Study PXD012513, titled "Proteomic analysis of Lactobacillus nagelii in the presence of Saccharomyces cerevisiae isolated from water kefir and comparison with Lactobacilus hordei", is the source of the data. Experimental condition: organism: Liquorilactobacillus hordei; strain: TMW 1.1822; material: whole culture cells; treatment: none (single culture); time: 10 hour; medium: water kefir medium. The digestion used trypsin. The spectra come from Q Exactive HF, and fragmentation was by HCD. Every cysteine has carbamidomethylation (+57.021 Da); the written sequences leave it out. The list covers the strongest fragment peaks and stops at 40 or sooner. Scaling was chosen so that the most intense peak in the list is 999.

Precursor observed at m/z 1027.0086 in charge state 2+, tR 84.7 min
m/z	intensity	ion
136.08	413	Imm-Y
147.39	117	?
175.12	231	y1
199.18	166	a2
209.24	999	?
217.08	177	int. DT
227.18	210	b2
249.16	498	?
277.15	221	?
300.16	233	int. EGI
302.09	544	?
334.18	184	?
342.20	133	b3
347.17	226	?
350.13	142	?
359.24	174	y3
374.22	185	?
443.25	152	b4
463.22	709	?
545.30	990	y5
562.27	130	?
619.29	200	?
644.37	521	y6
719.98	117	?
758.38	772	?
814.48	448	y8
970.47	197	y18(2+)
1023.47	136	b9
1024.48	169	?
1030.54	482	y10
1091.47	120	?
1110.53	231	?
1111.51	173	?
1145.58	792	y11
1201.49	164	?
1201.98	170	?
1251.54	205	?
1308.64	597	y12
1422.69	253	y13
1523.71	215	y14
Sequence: LLDTSTNYDSEGIVGEAIR
How sure: 99%
Close rivals: none found
Calculated monoisotopic mass: 2052.0011 Da
Error: +0.7 ppm
Cleavages seen: 14 of 18
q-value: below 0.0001
Neutral mass: 2052.003 Da